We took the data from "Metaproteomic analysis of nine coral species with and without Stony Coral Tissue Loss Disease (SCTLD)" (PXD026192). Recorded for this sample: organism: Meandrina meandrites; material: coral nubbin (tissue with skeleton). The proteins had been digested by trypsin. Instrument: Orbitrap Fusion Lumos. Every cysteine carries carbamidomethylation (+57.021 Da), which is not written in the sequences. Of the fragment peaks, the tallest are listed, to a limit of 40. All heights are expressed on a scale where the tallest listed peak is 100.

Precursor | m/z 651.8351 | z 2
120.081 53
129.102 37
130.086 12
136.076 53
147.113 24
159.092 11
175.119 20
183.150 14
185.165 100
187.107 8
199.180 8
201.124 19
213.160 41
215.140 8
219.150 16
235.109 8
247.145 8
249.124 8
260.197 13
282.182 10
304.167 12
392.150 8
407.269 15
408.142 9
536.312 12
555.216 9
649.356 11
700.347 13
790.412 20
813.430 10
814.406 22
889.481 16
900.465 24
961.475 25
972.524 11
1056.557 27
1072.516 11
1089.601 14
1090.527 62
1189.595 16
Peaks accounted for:
m/z 147.11: y1
m/z 260.20: y2
m/z 407.27: y3
m/z 536.31: y4
m/z 814.41: y6
m/z 961.48: y7
m/z 1090.53: y8
m/z 1189.60: y9
m/z 213.16: b2
m/z 129.10: y1-H2O
m/z 130.09: y1-NH3
m/z 1072.52: y8-H2O
m/z 185.17: a2
m/z 392.15: internal-DEF
m/z 408.14: internal-YDE
m/z 555.22: internal-EFYD
m/z 120.08: imm. F
m/z 136.08: imm. Y
Peptide: IVEFYDEFLK - very strong
Matched intensity: 64%; Neutral mass: 1301.656 Da